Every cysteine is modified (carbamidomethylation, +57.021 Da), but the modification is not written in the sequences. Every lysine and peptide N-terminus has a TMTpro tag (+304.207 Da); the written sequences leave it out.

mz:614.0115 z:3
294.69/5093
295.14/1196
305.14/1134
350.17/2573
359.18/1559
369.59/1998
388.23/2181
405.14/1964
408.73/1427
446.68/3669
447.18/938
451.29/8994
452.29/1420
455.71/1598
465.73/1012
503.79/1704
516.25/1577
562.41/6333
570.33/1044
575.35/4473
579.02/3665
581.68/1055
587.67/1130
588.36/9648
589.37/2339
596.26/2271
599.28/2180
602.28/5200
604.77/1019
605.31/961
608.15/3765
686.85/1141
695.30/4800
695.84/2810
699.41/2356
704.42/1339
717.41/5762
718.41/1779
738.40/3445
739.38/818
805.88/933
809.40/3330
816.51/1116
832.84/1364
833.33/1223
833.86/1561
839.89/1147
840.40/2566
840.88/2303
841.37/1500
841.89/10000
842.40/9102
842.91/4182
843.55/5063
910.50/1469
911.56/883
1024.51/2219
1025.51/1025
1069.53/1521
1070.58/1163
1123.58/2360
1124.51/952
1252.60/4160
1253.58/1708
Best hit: NGVYATNVEHK
Conf.: 99%
Calculated monoisotopic mass: 1839.0136 Da; Error: -0.5 ppm; Intensity explained: 56%; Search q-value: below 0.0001; Observed mass: 1839.013 Da
Ion assignments:
294.69 → y2^2+
359.18 → y3^2+
405.14 → b5^2+
408.73 → y4^2+
446.68 → b6-H2O^2+
451.29 → y1
452.29 → y1 13C
455.71 → b6^2+ or y9^3+
465.73 → y5^2+
503.79 → b7-H2O^2+
516.25 → y6^2+
562.41 → b8^2+
570.33 → y2-H2O
575.35 → b3
588.36 → y2
589.37 → y2 13C
608.15 → parent-H2O^3+
695.30 → b10^2+
699.41 → y3-H2O
717.41 → y3
718.41 → y3 13C
738.40 → b4
739.38 → b4 13C
809.40 → b5
816.51 → y4
910.50 → b6
911.56 → b6 13C
1024.51 → b7
1025.51 → b7 13C
1123.58 → b8
1124.51 → b8 13C
1252.60 → b9
1253.58 → b9 13C

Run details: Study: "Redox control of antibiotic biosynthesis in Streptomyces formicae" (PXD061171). organism=Streptomyces formicae. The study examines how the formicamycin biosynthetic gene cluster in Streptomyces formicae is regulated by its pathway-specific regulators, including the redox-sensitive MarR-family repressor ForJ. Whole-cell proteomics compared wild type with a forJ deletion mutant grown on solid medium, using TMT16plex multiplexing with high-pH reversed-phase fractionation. Proteolysis was carried out with trypsin. Fragment spectra were generated by CID and measured on Orbitrap Eclipse. Fragment m/z values are accurate only to about 0.5.